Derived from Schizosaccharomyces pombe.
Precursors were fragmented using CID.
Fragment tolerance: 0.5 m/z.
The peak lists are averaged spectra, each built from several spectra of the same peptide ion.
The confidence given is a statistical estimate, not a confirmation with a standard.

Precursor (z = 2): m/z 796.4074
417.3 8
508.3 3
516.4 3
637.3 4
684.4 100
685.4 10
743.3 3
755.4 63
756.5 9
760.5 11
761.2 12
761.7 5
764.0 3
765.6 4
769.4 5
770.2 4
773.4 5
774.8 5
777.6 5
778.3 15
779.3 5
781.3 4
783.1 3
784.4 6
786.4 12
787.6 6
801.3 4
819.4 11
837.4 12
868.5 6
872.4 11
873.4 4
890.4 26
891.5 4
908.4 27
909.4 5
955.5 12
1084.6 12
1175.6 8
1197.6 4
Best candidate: SSGYIESLAPAVQNR
Estimated confidence: 0.99
Calculated monoisotopic mass: 1590.8002 Da
Bonds covered: 8 of 14
From protein: Putative nucleosome assembly protein C2D10.11C (SPBC2D10.11c, P78920)
Species: Schizosaccharomyces pombe
Order not shown by the fragments: S1-Y4, P10-A11, Q13-R15
What each peak is:
417.3  y3 +QNR
516.4  y4 +V
684.4  y6 +PA
755.4  y7 +A
868.5  y8 +L
955.5  y9 +S
1084.6  y10 +E
1197.6  y11 +I
508.3  b5
637.3  b6 +E
837.4  b8 +SL
908.4  b9 +A
1175.6  b12 +PAV
819.4  b8-H2O
890.4  b9-H2O
685.4  y6 13C
756.5  y7 13C
891.5  b9-H2O 13C
909.4  b9 13C